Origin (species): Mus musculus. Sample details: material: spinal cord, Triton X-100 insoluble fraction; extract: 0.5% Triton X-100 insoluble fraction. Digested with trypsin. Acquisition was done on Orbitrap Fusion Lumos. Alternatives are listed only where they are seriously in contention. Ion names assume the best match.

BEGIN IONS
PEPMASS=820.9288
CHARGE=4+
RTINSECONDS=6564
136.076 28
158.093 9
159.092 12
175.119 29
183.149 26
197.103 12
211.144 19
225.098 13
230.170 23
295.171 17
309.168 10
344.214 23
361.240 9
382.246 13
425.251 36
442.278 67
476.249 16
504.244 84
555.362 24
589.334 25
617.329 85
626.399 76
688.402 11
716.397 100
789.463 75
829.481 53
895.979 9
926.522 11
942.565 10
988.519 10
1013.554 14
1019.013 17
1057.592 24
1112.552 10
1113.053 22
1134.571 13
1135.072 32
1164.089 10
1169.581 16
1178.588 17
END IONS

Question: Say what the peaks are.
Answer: 136.076 -> immonium Y | 158.093 -> y1-NH3 | 159.092 -> immonium W | 175.119 -> y1 | 183.149 -> int. LP-CO | 197.103 -> int. SH-CO | 211.144 -> int. LP | 225.098 -> int. SH | 230.170 -> cleaved tag | 344.214 -> b1 | 425.251 -> y4-NH3 | 442.278 -> y4 | 476.249 -> a2 | 504.244 -> b2 | 555.362 -> y5 | 589.334 -> a3 | 617.329 -> b3 | 626.399 -> y6 | 688.402 -> a4 | 716.397 -> b4 | 789.463 -> y7 | 829.481 -> b5 | 926.522 -> y8 | 942.565 -> b6 | 988.519 -> b14(2+) | 1013.554 -> y9 | 1057.592 -> b7 | 1112.552 -> y18(2+) | 1113.053 -> y18(2+) 13C | 1134.571 -> b16(2+) | 1135.072 -> b16(2+) 13C | 1169.581 -> b17-NH3(2+)

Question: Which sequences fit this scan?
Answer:
#1 (tmt)-NC(cam)IVLIDSTPYRQWYESHYALPLGR [0.99]

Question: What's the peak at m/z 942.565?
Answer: The peak at m/z 942.565 belongs to b6, i.e. the first 6 residues (NCIVLI), charge 1+.

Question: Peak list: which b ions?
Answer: b1, b2, b3, b4, b5, b6, b7, b14 and b16.

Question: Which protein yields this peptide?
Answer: Small ribosomal subunit protein eS8 (Rps8, P62242), residues 99 to 123.

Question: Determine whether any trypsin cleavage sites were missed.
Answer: 1, C-terminal to R12.